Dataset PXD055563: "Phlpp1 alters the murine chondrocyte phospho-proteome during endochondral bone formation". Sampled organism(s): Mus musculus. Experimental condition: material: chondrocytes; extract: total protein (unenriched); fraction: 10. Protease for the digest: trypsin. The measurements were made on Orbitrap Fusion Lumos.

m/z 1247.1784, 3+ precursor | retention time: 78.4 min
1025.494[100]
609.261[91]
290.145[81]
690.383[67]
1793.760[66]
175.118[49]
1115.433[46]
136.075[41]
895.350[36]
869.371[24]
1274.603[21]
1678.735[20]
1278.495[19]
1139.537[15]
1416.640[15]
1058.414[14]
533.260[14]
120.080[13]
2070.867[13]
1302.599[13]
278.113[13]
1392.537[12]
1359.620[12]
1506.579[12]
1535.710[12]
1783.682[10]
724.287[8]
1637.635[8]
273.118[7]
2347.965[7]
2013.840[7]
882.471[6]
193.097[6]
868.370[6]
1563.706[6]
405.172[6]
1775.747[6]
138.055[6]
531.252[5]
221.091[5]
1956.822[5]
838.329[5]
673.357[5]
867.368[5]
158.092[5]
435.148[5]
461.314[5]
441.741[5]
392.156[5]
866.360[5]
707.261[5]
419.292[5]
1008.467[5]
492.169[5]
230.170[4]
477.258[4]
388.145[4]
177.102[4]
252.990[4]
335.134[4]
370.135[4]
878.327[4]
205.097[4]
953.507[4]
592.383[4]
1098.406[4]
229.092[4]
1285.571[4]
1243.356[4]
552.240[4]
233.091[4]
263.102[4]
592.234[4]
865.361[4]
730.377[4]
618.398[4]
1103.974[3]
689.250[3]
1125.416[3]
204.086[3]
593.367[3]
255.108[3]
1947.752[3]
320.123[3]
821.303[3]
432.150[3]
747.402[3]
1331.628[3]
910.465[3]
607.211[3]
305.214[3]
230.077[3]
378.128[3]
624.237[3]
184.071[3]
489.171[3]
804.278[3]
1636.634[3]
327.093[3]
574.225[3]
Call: (+304.21)-RGGDGYDGGYGGFDDYGGYNNYGYGNDGFDDR (prob. 99%)
Molecular formula: C156[13C]7H212N42[15N]2O59
Theoretical neutral mass: 3738.5117 Da
Mass error: +0.5 ppm
Intensity explained: 85%
Taxon: Mus musculus
Neutral mass: 3738.513 Da
Stretches of unproven order: G2-D4
Marked peaks: 175.118 y1; 290.145 y2; 405.172 y3; 552.240 y4; 609.261 y5; 724.287 y6; 838.329 y7; 895.350 y8; 1058.414 y9; 1115.433 y10; 1278.495 y11; 1392.537 y12; 1506.579 y13; 1783.682 y16; 461.314 b1; 690.383 b4; 747.402 b5; 910.465 b6; 1025.494 b7; 1139.537 b9; 1302.599 b10; 1359.620 b11; 1416.640 b12; 1563.706 b13; 1678.735 b14; 1793.760 b15; 1956.822 b16; 2013.840 b17; 2070.867 b18; 2347.965 b20; 158.092 y1-NH3; 273.118 y2-NH3; 388.145 y3-NH3; 592.234 y5-NH3; 707.261 y6-NH3; 821.303 y7-NH3; 878.327 y8-NH3; 1098.406 y10-NH3; 673.357 b4-NH3; 730.377 b5-NH3; 1008.467 b7-NH3; 1285.571 b10-NH3; 1775.747 b15-H2O; 882.471 a6; 1274.603 a10; 1331.628 a11; 1535.710 a13; 177.102 int GF-CO; 193.097 int GY-CO; 205.097 int GF; 221.091 int GY; 229.092 int NN; 230.077 int ND; 263.102 int FD; 278.113 int YN; 320.123 int GFD; 335.134 int GYN; 378.128 int FDD; 392.156 int YNN; 435.148 int GFDD; 120.080 immonium F; 136.075 immonium Y; 305.214 whole tag